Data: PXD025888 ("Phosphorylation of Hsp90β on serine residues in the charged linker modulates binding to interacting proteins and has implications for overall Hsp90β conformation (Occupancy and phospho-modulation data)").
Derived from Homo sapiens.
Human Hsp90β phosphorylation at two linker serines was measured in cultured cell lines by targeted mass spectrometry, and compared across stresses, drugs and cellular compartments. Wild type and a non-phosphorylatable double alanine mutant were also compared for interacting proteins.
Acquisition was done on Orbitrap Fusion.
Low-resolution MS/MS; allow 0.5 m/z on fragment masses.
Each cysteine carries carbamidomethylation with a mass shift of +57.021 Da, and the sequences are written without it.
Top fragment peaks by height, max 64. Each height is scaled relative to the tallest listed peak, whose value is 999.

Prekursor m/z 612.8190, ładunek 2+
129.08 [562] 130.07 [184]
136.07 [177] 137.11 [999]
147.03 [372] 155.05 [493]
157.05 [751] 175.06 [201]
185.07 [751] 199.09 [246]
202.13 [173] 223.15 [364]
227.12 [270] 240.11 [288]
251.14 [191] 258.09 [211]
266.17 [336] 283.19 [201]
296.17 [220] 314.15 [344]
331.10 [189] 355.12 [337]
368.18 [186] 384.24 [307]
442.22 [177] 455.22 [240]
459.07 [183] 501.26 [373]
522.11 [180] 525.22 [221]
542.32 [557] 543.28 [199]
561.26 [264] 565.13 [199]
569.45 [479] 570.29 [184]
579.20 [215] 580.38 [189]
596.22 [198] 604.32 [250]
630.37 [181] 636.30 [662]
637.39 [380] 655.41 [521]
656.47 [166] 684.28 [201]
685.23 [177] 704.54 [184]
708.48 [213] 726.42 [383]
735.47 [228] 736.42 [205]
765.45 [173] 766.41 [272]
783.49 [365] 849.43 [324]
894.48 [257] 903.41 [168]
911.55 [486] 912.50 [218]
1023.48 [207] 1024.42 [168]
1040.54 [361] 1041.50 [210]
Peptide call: SPEQQLSATQK(+8.01)
Estimated confidence: high
Competing matches: n/a
Modifications: a heavy SILAC label on K11 | Molecular formula: C44[13C]6H85N13[15N]2O20 | Share of listed intensity explained: 46% | Cleavages seen: 10 of 10 | Measured neutral mass: 1223.623 Da
Explained peaks:
| m/z | ion |
|---|---|
| 137.11 | y1-H2O |
| 155.05 | y1 |
| 157.05 | a2 |
| 185.07 | b2 |
| 283.19 | y2 |
| 296.17 | b3-H2O |
| 314.15 | b3 |
| 384.24 | y3 |
| 442.22 | b4 |
| 455.22 | y4 |
| 542.32 | y5 |
| 543.28 | y5 isotope |
| 569.45 | y10^2+ |
| 655.41 | y6 |
| 656.47 | y6 isotope |
| 765.45 | y7-H2O |
| 766.41 | y7-NH3 |
| 783.49 | y7 |
| 894.48 | y8-NH3 |
| 911.55 | y8 |
| 912.50 | y8 isotope |
| 1040.54 | y9 |
| 1041.50 | y9 isotope |